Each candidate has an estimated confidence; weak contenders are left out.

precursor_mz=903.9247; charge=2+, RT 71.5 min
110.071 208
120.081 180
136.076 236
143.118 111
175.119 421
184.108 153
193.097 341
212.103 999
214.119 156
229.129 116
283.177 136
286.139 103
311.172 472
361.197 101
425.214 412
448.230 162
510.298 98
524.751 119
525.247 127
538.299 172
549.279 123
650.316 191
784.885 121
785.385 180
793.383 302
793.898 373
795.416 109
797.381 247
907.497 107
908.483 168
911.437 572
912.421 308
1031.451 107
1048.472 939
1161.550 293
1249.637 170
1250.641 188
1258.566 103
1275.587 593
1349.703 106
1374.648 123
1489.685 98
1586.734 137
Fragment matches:
911.437  y7
311.172  internal PNV
175.119  y1
793.898  y13^2
193.097  a2
797.381  y6
136.076  immonium Y
110.071  immonium H
650.316  y5
120.081  immonium F
785.385  y13-NH3^2
448.230  y3
549.279  y4
784.885  y13-H2O^2
524.751  y8^2
1031.451  y8-NH3
1258.566  b11
361.197  y2
Interpretation: GYPNVN[Deamidated]IHNFTTSWR, 0.60; else GYPN[Deamidated]VNIHNFTTSWR, 0.25
Positional isomers that this scan does not fully resolve.
Neutral mass: 1805.835 Da

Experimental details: The sample was obtained from Homo sapiens. The sample: clinical group: histologically normal; time: fetal; material: placenta; extract: basic reversed-phase peptide fractionation; method: basic reversed-phase fractionation, LTQ Orbitrap Elite; fraction: 13. For these spectra the fragmentation method was HCD.